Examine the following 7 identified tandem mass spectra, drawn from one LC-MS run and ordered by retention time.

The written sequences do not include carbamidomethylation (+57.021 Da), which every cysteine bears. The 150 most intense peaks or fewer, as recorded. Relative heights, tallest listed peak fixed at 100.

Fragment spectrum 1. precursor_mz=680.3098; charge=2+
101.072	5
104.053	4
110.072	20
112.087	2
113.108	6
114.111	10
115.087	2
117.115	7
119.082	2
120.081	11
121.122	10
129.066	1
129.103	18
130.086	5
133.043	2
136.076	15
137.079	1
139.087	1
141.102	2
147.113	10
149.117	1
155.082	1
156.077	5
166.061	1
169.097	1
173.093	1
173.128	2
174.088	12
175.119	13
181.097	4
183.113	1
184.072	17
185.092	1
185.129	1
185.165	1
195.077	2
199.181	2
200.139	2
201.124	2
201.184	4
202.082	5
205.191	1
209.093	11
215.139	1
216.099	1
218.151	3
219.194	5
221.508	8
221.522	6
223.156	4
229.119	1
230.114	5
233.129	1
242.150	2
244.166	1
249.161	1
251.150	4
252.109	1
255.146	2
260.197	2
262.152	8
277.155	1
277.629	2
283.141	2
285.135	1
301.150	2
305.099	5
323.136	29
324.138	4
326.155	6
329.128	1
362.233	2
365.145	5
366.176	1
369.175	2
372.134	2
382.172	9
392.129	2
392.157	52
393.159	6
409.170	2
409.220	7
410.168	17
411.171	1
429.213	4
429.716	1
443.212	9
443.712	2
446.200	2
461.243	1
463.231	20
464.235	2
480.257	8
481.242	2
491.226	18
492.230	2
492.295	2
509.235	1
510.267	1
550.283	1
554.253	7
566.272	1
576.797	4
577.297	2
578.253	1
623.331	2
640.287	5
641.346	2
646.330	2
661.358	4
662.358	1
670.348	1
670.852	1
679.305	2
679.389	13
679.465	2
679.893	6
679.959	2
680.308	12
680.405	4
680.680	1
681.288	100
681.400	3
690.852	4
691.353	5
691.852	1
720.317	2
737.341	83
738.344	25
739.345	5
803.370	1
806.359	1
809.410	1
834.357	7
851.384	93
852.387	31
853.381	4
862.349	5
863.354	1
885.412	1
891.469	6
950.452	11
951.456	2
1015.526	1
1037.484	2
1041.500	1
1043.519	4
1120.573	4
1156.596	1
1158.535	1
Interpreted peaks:
mz,ion
101.072,Q immonium
112.087,R-NH3 immonium
120.081,F immonium
133.043,C(cam) immonium
174.088,int(NS-CO)
175.119,y1
181.097,a2
184.072,int(NS-H2O)
202.082,int(NS)
209.093,b2
262.152,y2
283.141,int(NSV-H2O)
301.150,int(NSV)
323.136,b3
324.138,b3+i
329.128,int(PCA)
369.175,y6^2
372.134,int(NPC)
382.172,a4
392.157,b4-H2O
393.159,b4-H2O+i
409.220,y3
410.168,b4
411.171,b4+i
463.231,y4-NH3
464.235,y4-NH3+i
480.257,y4
481.242,a5
491.226,b5-H2O
492.230,b5-H2O+i
509.235,b5
640.287,y5
680.308,p^2
720.317,y6-NH3
737.341,y6
738.344,y6+i
739.345,y6+2i
834.357,y7-NH3
851.384,y7
852.387,y7+i
862.349,b8-H2O
863.354,b8-H2O+i
950.452,y8
951.456,y8+i
1037.484,y9
First choice: (-17.03)-QPNSVNPCAFSR - 99%
Mods: cyclisation to pyroglutamate on the N-terminus | Precursor mass error: +1.0 ppm | Bond coverage: 10 of 11

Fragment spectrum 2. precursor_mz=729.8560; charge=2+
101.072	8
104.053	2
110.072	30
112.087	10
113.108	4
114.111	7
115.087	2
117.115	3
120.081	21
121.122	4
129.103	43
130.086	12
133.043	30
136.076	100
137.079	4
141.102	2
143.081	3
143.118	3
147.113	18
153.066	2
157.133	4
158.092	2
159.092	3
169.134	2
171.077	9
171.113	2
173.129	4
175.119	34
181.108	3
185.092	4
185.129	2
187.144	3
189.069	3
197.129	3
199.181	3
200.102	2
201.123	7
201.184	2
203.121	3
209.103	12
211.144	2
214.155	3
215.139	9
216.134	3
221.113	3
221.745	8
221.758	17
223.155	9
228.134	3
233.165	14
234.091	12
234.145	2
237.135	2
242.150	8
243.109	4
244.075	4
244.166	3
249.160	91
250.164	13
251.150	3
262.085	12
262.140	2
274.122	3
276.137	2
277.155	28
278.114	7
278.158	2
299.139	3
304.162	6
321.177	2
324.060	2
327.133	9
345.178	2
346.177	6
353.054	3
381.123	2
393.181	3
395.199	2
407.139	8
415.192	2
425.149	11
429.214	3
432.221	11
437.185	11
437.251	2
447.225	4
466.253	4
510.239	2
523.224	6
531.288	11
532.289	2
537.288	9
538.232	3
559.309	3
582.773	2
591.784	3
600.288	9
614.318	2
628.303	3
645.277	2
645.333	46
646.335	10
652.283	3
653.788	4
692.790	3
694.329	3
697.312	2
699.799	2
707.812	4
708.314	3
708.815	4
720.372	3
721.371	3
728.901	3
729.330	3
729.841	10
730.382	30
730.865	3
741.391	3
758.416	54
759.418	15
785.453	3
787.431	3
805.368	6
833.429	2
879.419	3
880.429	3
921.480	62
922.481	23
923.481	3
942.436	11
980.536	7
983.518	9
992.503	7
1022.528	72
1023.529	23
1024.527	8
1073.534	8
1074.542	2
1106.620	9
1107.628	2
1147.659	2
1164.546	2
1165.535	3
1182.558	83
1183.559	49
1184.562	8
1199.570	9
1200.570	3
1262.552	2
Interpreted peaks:
mz,ion
101.072,Q immonium
112.087,R-NH3 immonium
133.043,C(cam) immonium
136.076,Y immonium
137.079,Y immonium+i
158.092,y1-NH3
175.119,y1
228.134,int(IN)
234.091,int(CT-CO)
244.075,int(CT-H2O)
249.160,a2
250.164,a2+i
262.085,int(CT)
274.122,int(IC)
277.155,b2
278.158,b2+i
304.162,y2
407.139,int(CTY-H2O)
415.192,y3-NH3
425.149,int(CTY)
432.221,y3
437.185,b3
510.239,a4
531.288,y4
532.289,y4+i
538.232,b4
582.773,y9-H2O^2
591.784,y9^2
628.303,y5-NH3
645.333,y5
646.335,y5+i
741.391,y6-NH3
758.416,y6
759.418,y6+i
921.480,y7
922.481,y7+i
923.481,y7+2i
1022.528,y8
1023.529,y8+i
1024.527,y8+2i
1164.546,y9-H2O
1165.535,y9-NH3
1182.558,y9
1183.559,y9+i
1184.562,y9+2i
First choice: YICTYINVQER - 99%
Mods: only the fixed ones | Precursor mass error: +0.1 ppm | Bond coverage: 9 of 10

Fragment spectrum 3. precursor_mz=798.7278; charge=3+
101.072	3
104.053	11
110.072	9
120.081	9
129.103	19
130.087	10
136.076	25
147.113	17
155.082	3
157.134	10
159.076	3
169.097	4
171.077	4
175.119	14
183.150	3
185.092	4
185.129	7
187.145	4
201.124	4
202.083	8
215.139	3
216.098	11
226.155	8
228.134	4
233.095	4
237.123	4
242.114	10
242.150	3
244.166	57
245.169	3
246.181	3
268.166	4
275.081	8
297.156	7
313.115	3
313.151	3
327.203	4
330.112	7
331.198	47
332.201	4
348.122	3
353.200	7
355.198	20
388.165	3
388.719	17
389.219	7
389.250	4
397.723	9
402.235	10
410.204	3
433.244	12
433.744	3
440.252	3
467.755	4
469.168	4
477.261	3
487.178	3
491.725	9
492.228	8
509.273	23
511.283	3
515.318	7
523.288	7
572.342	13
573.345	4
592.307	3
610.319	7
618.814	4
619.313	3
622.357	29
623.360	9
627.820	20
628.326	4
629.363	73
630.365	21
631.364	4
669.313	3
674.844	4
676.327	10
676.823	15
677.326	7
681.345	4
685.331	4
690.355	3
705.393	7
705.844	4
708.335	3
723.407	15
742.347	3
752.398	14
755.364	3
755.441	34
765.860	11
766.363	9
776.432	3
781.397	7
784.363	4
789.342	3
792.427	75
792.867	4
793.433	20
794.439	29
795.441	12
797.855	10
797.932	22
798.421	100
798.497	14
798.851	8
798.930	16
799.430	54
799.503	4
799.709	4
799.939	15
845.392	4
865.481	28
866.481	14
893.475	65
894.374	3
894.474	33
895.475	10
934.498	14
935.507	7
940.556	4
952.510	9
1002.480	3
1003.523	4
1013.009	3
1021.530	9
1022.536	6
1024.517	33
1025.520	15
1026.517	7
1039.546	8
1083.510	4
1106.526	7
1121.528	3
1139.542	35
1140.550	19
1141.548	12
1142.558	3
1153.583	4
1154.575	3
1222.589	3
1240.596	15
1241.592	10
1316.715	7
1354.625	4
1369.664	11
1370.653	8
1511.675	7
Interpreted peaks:
mz,ion
104.053,M immonium
129.103,y1-H2O
130.087,y1-NH3
136.076,Y immonium
147.113,y1
155.082,int(PG)
157.134,int(LA-CO)
159.076,int(AS)
169.097,int(PA)
183.150,a2
185.092,int(SP)
185.129,int(LA)
201.124,int(VT)
202.083,int(SN)
216.098,int(NT)
226.155,y2-H2O
228.134,int(GGL)
233.095,int(MT)
242.114,int(PGS)
242.150,int(GLA)
244.166,y2
245.169,y2+i
268.166,b3
313.151,int(GSPA)
327.203,a4
330.112,int(TDM-H2O)
331.198,y3
332.201,y3+i
348.122,int(TDM)
355.198,b4
402.235,y4
410.204,int(PGSPA)
440.252,int(PAVTA)
509.273,int(PGSPAV)
515.318,y5
523.288,b6
572.342,y6
573.345,y6+i
622.357,b7
623.360,b7+i
629.363,y7
630.365,y7+i
631.364,y7+2i
669.313,y13-NH3^2
705.393,b8-H2O
723.407,b8
776.432,b9-H2O
792.427,y8
793.433,y8+i
794.439,b9
795.441,b9+i
865.481,b10
866.481,b10+i
893.475,y9
894.474,y9+i
895.475,y9+2i
934.498,b11-H2O
935.507,b11-H2O+i
952.510,b11
1021.530,b12-H2O
1022.536,b12-H2O+i
1024.517,y10
1025.520,y10+i
1026.517,y10+2i
1039.546,b12
1083.510,y23-NH3^2
1121.528,y11-H2O
1139.542,y11
1140.550,y11+i
1141.548,y11+2i
1142.558,y11+3i
1153.583,b13
1222.589,y12-H2O
1240.596,y12
1241.592,y12+i
1354.625,y13
1369.664,b15
1511.675,y15-NH3
First choice: IPGSPAVTAASSNTDMTYGGLASPK with an M+1 precursor - 90%
Mods: none | Bond coverage: 21 of 24

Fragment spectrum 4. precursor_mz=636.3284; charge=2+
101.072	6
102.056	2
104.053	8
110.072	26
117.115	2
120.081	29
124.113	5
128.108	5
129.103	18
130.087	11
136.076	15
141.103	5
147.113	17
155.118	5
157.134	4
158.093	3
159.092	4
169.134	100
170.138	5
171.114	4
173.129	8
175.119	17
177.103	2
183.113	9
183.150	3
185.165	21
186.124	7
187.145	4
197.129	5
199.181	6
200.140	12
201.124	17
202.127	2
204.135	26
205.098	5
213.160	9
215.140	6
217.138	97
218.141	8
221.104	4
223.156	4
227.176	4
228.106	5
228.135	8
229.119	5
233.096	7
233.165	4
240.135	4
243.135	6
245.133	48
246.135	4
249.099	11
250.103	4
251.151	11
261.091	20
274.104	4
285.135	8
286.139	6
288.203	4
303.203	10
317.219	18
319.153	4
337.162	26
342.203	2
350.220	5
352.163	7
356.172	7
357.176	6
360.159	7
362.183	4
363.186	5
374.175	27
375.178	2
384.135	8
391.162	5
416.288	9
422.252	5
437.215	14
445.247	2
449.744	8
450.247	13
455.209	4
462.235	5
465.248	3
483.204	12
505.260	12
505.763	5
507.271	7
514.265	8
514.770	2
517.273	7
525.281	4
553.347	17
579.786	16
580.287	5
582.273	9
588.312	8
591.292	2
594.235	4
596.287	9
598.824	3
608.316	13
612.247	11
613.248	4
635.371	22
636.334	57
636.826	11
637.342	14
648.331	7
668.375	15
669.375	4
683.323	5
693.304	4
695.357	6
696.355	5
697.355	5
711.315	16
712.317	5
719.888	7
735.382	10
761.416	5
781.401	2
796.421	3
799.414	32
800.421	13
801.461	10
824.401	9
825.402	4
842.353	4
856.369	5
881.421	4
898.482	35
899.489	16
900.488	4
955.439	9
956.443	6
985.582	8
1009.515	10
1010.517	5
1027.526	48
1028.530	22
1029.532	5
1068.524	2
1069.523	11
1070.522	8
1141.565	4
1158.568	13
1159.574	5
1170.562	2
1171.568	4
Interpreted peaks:
mz,ion
102.056,E immonium
104.053,M immonium
110.072,H immonium
129.103,y1-H2O
130.087,y1-NH3
147.113,y1
171.114,int(LG)
185.165,int(VL-CO)
186.124,y2-H2O
201.124,int(EV-CO)
202.127,int(EV-CO)+i
204.135,y2
213.160,int(VL)
217.138,a2
218.141,a2+i
229.119,int(EV)
233.096,int(ME-CO)
245.133,b2
246.135,b2+i
261.091,int(ME)
317.219,y3
350.220,int(HVL)
352.163,int(N(+0.98)HV)
360.159,int(MEV)
374.175,b3
375.178,b3+i
384.135,int(MN(+0.98)H)
416.288,y4
449.744,y8^2
465.248,int(N(+0.98)HVL)
483.204,int(VMN(+0.98)H)
505.260,y9-H2O^2
505.763,y9-H2O^2+i
514.265,y9^2
514.770,y9^2+i
553.347,y5
579.786,y10^2
580.287,y10^2+i
636.334,p^2
668.375,y6
669.375,y6+i
799.414,y7
800.421,y7+i
856.369,b7
898.482,y8
899.489,y8+i
900.488,y8+2i
955.439,b8
956.443,b8+i
1009.515,y9-H2O
1010.517,y9-H2O+i
1027.526,y9
1028.530,y9+i
1029.532,y9+2i
1068.524,b9
1158.568,y10
1159.574,y10+i
First choice: LMEVMN(+0.98)HVLGK - 99%
Mods: deamidation on N6 | Precursor mass error: +0.7 ppm | Bond coverage: 10 of 10

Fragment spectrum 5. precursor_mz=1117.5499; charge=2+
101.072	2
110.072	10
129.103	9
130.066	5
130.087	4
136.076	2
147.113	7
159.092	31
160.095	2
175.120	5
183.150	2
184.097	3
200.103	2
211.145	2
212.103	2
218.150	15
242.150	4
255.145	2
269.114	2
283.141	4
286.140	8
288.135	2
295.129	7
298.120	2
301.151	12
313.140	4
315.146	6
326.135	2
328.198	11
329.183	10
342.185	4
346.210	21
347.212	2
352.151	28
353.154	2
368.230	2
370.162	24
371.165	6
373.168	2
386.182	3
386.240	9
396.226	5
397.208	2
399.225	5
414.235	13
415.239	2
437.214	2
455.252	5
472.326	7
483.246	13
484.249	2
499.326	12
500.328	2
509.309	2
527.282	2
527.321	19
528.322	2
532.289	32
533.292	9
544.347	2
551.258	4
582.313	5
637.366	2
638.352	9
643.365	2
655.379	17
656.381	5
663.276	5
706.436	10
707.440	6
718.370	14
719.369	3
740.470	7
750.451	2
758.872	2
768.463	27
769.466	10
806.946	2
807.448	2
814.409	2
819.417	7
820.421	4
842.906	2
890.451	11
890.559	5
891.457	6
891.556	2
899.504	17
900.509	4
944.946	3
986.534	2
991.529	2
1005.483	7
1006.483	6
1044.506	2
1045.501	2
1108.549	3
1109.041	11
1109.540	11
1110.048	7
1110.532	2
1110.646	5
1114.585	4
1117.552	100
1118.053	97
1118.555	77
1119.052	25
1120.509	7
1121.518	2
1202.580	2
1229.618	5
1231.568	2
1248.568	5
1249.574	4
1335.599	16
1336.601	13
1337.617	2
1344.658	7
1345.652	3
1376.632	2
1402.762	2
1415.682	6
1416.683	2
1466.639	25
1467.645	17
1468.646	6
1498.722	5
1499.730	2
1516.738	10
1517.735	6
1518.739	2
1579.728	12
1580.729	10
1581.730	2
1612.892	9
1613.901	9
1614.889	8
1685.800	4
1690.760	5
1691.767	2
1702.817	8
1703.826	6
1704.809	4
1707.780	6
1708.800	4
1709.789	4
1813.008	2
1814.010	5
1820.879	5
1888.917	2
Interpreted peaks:
mz,ion
101.072,Q immonium
129.103,y1-H2O
130.087,y1-NH3
147.113,y1
159.092,W immonium
160.095,W immonium+i
200.103,int(QA)
218.150,y2
242.150,int(LQ)
283.141,b3-H2O
286.140,int(GDI)
288.135,int(TW)
301.151,b3
315.146,int(WQ)
328.198,y3-H2O
329.183,y3-NH3
346.210,y3
347.212,y3+i
373.168,int(WW)
386.182,int(WQA)
386.240,a4
396.226,b4-H2O
397.208,b4-NH3
399.225,int(GDIL)
414.235,b4
415.239,b4+i
499.326,a5
500.328,a5+i
509.309,b5-H2O
527.321,b5
528.322,b5+i
532.289,y4
533.292,y4+i
637.366,b6-H2O
638.352,b6-NH3
655.379,b6
656.381,b6+i
718.370,y5
719.369,y5+i
740.470,a7
750.451,b7-H2O
758.872,b14^2
768.463,b7
769.466,b7+i
819.417,y6
820.421,y6+i
842.906,b15-H2O^2
890.451,y7
891.457,y7+i
899.504,b8
900.509,b8+i
944.946,b16^2
986.534,b9
1005.483,y8
1006.483,y8+i
1044.506,b18^2
1108.549,p-H2O^2
1109.041,p-NH3^2
1109.540,p-NH3^2+i
1110.048,p-NH3^2+2i
1114.585,b10
1117.552,p^2
1118.053,p^2+i
1118.555,p^2+2i
1119.052,p^2+3i
1120.509,y9
1121.518,y9+i
1229.618,b11
1248.568,y10
1249.574,y10+i
1335.599,y11
1336.601,y11+i
1344.658,b12
1345.652,b12+i
1415.682,b13
1416.683,b13+i
1466.639,y12
1467.645,y12+i
1468.646,y12+2i
1498.722,b14-H2O
1499.730,b14-H2O+i
1516.738,b14
1517.735,b14+i
1518.739,b14+2i
1579.728,y13
1580.729,y13+i
1581.730,y13+2i
1685.800,b15-NH3
1690.760,y14-NH3
1691.767,y14-NH3+i
1702.817,b15
1703.826,b15+i
1707.780,y14
1820.879,y15
First choice: KGDILQIMSQDDATWWQAK - 99%
Mods: none | Precursor mass error: +0.7 ppm | Bond coverage: 16 of 18

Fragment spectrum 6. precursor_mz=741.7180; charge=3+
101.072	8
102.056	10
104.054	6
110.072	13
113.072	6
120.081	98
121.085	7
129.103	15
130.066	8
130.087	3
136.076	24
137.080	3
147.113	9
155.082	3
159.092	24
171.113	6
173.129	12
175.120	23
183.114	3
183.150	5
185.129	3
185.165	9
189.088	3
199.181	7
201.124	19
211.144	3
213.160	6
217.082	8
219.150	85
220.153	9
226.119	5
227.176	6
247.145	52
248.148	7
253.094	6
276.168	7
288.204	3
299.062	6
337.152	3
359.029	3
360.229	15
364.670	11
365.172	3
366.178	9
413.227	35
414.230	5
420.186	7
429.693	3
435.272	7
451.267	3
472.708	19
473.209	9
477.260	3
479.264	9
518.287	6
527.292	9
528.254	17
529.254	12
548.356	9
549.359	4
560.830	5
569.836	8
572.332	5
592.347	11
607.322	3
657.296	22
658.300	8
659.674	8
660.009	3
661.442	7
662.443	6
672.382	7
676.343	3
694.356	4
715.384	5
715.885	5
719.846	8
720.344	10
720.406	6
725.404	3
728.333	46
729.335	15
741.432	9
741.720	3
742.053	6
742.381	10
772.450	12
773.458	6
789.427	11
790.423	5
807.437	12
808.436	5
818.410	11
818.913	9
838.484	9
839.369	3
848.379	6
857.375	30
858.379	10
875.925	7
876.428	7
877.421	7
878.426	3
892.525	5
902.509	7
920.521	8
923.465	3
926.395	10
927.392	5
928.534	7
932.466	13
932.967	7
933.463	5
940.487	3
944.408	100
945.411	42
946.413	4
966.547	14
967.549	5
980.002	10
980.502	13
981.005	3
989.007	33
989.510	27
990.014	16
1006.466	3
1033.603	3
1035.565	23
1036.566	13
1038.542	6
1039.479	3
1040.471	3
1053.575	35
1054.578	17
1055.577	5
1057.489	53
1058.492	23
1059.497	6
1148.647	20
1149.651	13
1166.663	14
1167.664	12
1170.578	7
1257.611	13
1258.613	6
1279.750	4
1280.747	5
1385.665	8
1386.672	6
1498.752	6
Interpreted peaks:
mz,ion
101.072,Q immonium
102.056,E immonium
110.072,H immonium
120.081,F immonium
121.085,F immonium+i
173.129,int(SI-CO)
175.120,y1
183.114,int(SI-H2O)
185.165,int(VL-CO)
189.088,int(SE-CO)
199.181,int(LL-CO)
201.124,int(SI)
213.160,int(VL)
217.082,int(SE)
219.150,a2
220.153,a2+i
227.176,int(LL)
247.145,b2
248.148,b2+i
253.094,int(DH)
276.168,y2
360.229,b3
364.670,y6^2
365.172,y6^2+i
366.178,int(LDH)
413.227,y3
414.230,y3+i
420.186,y7-H2O^2
472.708,y8^2
473.209,y8^2+i
479.264,int(LLDH)
518.287,b9-H2O^2
527.292,b9^2
528.254,y4
529.254,y4+i
657.296,y5
658.300,y5+i
659.674,y17^3
660.009,y17^3+i
725.404,b6
728.333,y6
729.335,y6+i
741.720,p^3
742.053,p^3+i
742.381,p^3+2i
818.410,y14^2
818.913,y14^2+i
838.484,b7
839.369,y7-H2O
857.375,y7
858.379,y7+i
875.925,y15^2
876.428,y15^2+i
923.465,y16-H2O^2
926.395,y8-H2O
927.392,y8-H2O+i
932.466,y16^2
932.967,y16^2+i
933.463,y16^2+2i
944.408,y8
945.411,y8+i
946.413,y8+2i
966.547,b8
967.549,b8+i
980.002,y17-H2O^2
980.502,y17-H2O^2+i
981.005,y17-H2O^2+2i
989.007,y17^2
989.510,y17^2+i
990.014,y17^2+2i
1035.565,b9-H2O
1036.566,b9-H2O+i
1038.542,y18^2
1039.479,y9-H2O
1040.471,y9-NH3
1053.575,b9
1054.578,b9+i
1055.577,b9+2i
1057.489,y9
1058.492,y9+i
1059.497,y9+2i
1148.647,b10-H2O
1149.651,b10-H2O+i
1166.663,b10
1167.664,b10+i
1170.578,y10
1257.611,y11
1258.613,y11+i
1279.750,b11
1280.747,b11+i
1385.665,y12
1386.672,y12+i
1498.752,y13
First choice: FVLLDHLQSILSEAEDHTR - 99%
Mods: none | Precursor mass error: -0.4 ppm | Bond coverage: 18 of 18

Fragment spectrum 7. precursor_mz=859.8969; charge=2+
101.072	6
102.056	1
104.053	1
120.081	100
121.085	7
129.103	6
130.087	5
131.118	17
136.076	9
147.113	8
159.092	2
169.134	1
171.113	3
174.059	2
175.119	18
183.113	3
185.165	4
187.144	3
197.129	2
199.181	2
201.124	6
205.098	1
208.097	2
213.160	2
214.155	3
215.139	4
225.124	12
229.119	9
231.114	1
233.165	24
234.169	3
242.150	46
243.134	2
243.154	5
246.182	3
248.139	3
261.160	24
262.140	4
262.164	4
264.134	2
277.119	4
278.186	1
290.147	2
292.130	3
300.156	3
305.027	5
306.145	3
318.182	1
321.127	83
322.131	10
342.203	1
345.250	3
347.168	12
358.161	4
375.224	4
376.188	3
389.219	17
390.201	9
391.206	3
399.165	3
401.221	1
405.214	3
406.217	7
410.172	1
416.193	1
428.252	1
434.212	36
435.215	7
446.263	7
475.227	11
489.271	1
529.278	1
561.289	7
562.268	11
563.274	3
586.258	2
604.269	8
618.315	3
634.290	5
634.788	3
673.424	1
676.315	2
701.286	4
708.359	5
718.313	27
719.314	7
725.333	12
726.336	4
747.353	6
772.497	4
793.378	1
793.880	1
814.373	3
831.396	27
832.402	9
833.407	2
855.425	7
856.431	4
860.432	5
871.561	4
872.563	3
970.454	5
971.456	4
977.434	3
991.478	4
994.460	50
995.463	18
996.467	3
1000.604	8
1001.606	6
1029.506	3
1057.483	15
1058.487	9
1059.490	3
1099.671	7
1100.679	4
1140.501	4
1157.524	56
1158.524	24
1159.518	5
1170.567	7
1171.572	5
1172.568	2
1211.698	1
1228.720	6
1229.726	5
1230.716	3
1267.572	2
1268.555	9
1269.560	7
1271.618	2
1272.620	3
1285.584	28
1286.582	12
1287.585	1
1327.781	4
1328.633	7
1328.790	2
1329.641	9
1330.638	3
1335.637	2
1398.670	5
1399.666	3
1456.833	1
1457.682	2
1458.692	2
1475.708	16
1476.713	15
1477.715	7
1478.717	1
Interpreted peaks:
mz,ion
101.072,Q immonium
102.056,E immonium
104.053,M immonium
120.081,F immonium
121.085,F immonium+i
136.076,Y immonium
174.059,b1
175.119,y1
233.165,int(FL-CO)
234.169,int(FL-CO)+i
261.160,int(FL)
262.164,int(FL)+i
264.134,int(QY-CO)
290.147,y2
292.130,int(QY)
321.127,b2
322.131,b2+i
347.168,y3
405.214,int(LQY)
406.217,a3
434.212,b3
435.215,b3+i
475.227,y4
562.268,b4
563.274,b4+i
586.258,y5-H2O
604.269,y5
634.290,y10-H2O^2
634.788,y10-H2O^2+i
701.286,y6-NH3
718.313,y6
719.314,y6+i
725.333,b5
726.336,b5+i
814.373,y7-NH3
831.396,y7
832.402,y7+i
833.407,y7+2i
977.434,y8-NH3
994.460,y8
995.463,y8+i
996.467,y8+2i
1140.501,y9-NH3
1157.524,y9
1158.524,y9+i
1159.518,y9+2i
1267.572,y10-H2O
1268.555,y10-NH3
1269.560,y10-NH3+i
1285.584,y10
1286.582,y10+i
1287.585,y10+2i
1398.670,y11
1399.666,y11+i
First choice: (+42.01)-MFLQYYLNEQGDR - 99%
Mods: acetylation on the N-terminus | Precursor mass error: +1.3 ppm | Bond coverage: 12 of 12
Likely co-fragmented peptide: IQFGTLSDFFDALDK, charge 2, m/z 858.93; its peaks: y1 147.113, b2 242.150, y2 262.140, y3 375.224, b3 389.219, y4 446.263, y5 561.289, y6 708.359, y7 855.425, y8 970.454, y9 1057.483, y10 1170.567, y11 1271.618, y12 1328.633, y13 1475.708

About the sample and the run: This one is from Homo sapiens. Experimental condition: material: kidney tissue; method: LC-MS/MS, Q Exactive HF. enzyme=trypsin. The fragmentation method was HCD.